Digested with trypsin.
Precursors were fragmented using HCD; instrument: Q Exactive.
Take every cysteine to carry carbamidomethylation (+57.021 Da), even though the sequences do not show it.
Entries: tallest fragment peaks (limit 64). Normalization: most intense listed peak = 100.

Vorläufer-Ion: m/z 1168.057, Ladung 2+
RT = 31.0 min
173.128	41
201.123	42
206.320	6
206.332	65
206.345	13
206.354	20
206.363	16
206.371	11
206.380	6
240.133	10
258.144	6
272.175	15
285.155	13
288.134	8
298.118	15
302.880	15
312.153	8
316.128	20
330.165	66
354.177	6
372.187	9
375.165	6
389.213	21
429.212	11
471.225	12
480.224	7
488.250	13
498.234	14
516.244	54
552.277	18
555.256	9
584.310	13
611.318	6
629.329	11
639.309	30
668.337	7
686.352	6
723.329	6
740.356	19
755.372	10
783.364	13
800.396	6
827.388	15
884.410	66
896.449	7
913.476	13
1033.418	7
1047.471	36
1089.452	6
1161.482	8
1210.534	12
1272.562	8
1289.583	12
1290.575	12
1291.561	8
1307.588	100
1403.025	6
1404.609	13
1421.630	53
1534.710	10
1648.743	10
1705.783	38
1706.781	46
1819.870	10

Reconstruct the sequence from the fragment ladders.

In neutral form, the 2+ precursor at m/z 1168.057 has a mass of 2334.099 Da.

Series: y; read from: C-terminus; start: water plus a proton (19.018):
y 389.213: +370.195 = an unresolved gap
y 552.277: +163.064 = Y
y 639.309: +87.032 = S
y 740.356: +101.047 = T
y 827.388: +87.032 = S
y 884.410: +57.022 = G
y 1047.471: +163.061 = Y
y 1210.534: +163.063 = Y
y 1307.588: +97.054 = P
MH+ exceeds the last y ion by 1027.52, corresponding to an unresolved gap

b series, N-terminal residue first, counted from a proton (1.007):
b2 201.123: +200.116 = perhaps L/I + S, or T + V (order unknown)
b3 330.165: +129.042 = E
b4 516.244: +186.079 = W
b5 629.329: +113.085 = L/I
b6 686.352: +57.023 = G
b7 800.396: +114.044 = N
b8 913.476: +113.080 = L/I

Joining the ladders at b 913.476 and y 1307.588: 115.05 = D

So far the sequence reads {200.116}EWLGNLDPYYGSTSY{370.195}, with masses in place of the unread parts. L is written for L/I.

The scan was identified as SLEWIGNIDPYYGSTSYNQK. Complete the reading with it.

The gap of 200.116 is SL, calculated 200.116.
The gap of 370.195 is NQK, calculated 370.196.
Its calculated mass is 2334.080 Da, and the precursor gives 2334.099.

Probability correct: 90%
Peak labels: y11 at 1307.588 | y8 at 884.410 | b3 at 330.165 | b4 at 516.244 | b2 at 201.123 | a2 at 173.128 | y9 at 1047.471 | y5 at 639.309 | y3 at 389.213 | EW internal at 316.128 | y6 at 740.356 | y4 at 552.277 | EW-18 internal at 298.118 | y7 at 827.388 | b4-18 at 498.234 | b8 at 913.476 | IGN internal at 285.155 | y12-18 at 1404.609 | a4 at 488.250 | b7-17 at 783.364 | y10 at 1210.534 | y11-18 at 1289.583 | b5 at 629.329 | LEW internal at 429.212 | y3-17 at 372.187 | b3-18 at 312.153 | EW-28 internal at 288.134 | b8-17 at 896.449 | b6-18 at 668.337 | y6-17 at 723.329 | b5-18 at 611.318 | b7 at 800.396 | y2-17 at 258.144 | b6 at 686.352